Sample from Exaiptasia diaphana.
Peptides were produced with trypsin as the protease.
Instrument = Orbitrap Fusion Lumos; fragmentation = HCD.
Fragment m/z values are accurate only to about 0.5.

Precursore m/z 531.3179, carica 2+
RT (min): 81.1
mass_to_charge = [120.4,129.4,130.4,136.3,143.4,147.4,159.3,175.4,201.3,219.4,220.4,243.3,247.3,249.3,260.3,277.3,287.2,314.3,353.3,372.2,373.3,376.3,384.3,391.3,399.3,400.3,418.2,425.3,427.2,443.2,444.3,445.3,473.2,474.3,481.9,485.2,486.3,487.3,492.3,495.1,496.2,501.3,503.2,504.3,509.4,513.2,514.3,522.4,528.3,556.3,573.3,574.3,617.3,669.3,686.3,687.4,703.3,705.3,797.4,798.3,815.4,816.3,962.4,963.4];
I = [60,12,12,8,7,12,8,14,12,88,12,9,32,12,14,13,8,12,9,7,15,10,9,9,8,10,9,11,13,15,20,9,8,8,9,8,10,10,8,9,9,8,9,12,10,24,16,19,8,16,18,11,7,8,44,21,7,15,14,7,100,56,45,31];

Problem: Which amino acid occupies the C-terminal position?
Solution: Lysine, written K.

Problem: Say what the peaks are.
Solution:
260.3 → y2 +LK
373.3 → y3 +L
444.3 → y4 +A
573.3 → y5 +E
287.2 → y5++
686.3 → y6 +L
815.4 → y7 +E
962.4 → y8 +F
481.9 → y8++
247.3 → b2 +VF
376.3 → b3 +E
427.2 → y4-NH3
556.3 → y5-NH3
669.3 → y6-NH3
219.4 → a2
522.4 → p-H2O++
687.4 → y6 isotope
816.3 → y7 isotope
963.4 → y8 isotope

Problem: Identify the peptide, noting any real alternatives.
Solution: VFELEALLK (confidence 99%)

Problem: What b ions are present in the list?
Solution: b2 and b3.

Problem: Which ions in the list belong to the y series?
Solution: y2, y3, y4, y5, y6, y7 and y8.

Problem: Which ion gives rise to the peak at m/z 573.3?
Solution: It is y5 at m/z 573.3: the last 5 residues (EALLK), charge 1+.